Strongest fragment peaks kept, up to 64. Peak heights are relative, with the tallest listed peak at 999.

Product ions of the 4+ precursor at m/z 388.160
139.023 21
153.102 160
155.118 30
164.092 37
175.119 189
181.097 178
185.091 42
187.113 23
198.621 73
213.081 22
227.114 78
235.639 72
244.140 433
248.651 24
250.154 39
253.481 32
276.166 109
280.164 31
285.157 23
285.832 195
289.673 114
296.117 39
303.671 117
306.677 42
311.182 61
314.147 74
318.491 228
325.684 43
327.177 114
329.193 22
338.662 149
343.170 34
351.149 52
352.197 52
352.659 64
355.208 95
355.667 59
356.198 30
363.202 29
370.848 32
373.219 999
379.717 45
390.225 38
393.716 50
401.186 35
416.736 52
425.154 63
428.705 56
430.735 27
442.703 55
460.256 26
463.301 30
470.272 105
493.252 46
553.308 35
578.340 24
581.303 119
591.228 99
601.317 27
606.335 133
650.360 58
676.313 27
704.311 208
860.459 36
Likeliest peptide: SRT[+79.9663]PS[+79.9663]LPT[+79.9663]PPTR
Estimated confidence: 0.98
Competing matches: none
Modified residues: phosphorylation on T3, phosphorylation on S5 and phosphorylation on T8; Monoisotopic mass: 1548.6140 Da; Bonds covered: 6 of 11; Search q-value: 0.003; Stretches of unproven order: S1-R2, P4-T8
Fragment matches: 373.219 is y3 | 244.140 is b2 | 704.311 is b6-H3PO4 | 175.119 is y1 | 327.177 is b3-H3PO4 | 276.166 is y2 | 470.272 is y4 | 591.228 is b5-H3PO4 | 355.208 is y3-H2O | 227.114 is b2-NH3 | 235.639 is y4²⁺ | 352.659 is b6-H3PO4²⁺ | 425.154 is b3 | 650.360 is y6-H3PO4 | 325.684 is y6-H3PO4²⁺ | 296.117 is b5-H3PO4²⁺ | 164.092 is b3-H3PO4²⁺ | 401.186 is b7-H3PO4²⁺ | 553.308 is y5-H3PO4 | 187.113 is y3²⁺ | 213.081 is b3²⁺

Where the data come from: The sample originates from Homo sapiens. The sample: material: recombinant tau 0N4R protein; genotype: wild type tau; treatment: PKA then SAPK4 phosphorylation. Protein digestion was performed with trypsin. Instrument of acquisition: Q Exactive.